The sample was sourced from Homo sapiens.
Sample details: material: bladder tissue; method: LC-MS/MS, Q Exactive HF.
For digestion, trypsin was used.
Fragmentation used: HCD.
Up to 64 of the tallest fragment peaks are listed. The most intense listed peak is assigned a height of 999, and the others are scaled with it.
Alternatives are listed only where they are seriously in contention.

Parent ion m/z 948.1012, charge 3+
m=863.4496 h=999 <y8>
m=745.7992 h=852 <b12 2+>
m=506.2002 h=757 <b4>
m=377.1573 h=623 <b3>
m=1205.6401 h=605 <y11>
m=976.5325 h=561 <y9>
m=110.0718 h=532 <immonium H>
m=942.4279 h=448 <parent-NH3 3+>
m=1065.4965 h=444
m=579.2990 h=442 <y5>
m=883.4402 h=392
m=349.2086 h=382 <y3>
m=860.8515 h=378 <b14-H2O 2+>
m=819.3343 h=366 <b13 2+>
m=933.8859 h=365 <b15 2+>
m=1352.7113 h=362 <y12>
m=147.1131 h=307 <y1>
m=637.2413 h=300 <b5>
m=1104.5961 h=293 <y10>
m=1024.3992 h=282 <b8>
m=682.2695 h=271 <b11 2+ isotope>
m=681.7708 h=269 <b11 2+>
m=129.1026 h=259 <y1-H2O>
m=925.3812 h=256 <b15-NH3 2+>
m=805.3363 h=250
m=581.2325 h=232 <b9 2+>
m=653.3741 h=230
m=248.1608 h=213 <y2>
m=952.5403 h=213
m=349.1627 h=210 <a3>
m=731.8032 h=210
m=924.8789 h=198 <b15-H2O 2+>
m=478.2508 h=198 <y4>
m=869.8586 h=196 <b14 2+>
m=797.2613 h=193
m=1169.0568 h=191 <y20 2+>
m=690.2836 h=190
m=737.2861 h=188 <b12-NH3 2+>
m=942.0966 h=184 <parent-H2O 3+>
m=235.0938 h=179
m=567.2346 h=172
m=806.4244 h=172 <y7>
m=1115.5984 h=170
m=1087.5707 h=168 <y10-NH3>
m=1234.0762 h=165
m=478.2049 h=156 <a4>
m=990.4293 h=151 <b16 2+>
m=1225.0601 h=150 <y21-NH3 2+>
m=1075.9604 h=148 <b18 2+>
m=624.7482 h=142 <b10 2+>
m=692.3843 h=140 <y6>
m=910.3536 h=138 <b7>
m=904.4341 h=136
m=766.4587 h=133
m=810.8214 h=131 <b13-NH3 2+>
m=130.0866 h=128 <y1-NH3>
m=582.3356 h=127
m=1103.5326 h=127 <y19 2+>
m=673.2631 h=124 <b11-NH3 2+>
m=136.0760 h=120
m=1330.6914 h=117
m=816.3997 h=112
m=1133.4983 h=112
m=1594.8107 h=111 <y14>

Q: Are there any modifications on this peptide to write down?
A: Yes, as follows: cyclisation to pyroglutamate on the N-terminus and carbamidomethylation on C6.

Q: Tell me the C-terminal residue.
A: The residue is lysine (K).

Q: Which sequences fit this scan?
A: {"(pyro)-QQHEMC(cam)LNHSNQFTQLGNITETTK": "99%"}
Apparently also in the isolation window: MMGDEGSAYWIAHQAVK, 2+, precursor 947.44. Ions: y5 582.34, y6 653.37, y7 766.46, y8 952.54, y9 1115.60, y12 1330.69